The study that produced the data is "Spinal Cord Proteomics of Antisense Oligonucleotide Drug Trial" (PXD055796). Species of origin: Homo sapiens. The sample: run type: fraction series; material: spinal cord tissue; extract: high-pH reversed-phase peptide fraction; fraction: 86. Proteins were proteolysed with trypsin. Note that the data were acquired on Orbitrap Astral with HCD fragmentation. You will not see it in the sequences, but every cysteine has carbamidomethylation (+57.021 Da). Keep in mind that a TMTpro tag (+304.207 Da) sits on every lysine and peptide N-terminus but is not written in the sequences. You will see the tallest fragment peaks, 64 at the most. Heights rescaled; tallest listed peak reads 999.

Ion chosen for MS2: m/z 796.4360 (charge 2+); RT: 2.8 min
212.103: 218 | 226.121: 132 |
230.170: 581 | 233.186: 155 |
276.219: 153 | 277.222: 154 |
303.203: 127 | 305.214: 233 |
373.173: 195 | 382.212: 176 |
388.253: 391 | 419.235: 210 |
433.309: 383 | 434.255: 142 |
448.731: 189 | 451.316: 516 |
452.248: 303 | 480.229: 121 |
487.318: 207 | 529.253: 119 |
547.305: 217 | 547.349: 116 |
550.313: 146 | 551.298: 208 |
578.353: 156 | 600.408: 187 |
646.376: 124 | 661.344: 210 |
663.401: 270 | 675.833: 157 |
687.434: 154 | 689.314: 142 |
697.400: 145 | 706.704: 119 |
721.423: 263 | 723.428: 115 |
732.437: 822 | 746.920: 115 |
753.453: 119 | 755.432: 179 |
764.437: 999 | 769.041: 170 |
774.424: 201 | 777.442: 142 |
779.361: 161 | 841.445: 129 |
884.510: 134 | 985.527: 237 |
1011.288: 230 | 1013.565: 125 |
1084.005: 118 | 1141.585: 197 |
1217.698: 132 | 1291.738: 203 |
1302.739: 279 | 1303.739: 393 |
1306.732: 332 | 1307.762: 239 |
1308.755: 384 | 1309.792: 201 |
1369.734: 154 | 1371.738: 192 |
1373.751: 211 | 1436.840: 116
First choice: M(ox)VLSNM(ox)EK - 90%
Modifications: oxidation on M1 and oxidation on M6 | Chemical formula: C55[13C]14H120N12[15N]4O21S2 | Monoisotopic mass: 1590.8606 Da | Precursor error: -2.0 ppm | Explained intensity: 25% | Bond coverage: 3 of 7 | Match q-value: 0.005 | Protein's organism: Homo sapiens | Measured neutral mass: 1590.857 Da | Order not fixed by the main ion series: V2-S4, N5-E7
Labelled peaks:
- 305.214: whole tag
- 433.309: y1-18
- 451.316: y1
- 452.248: b1
- 487.318: b2-64
- 600.408: b3-64
- 663.401: y3-64
- 687.434: b4-64
- 764.437: prec-64^2
- 777.442: y4-64
- 841.445: y4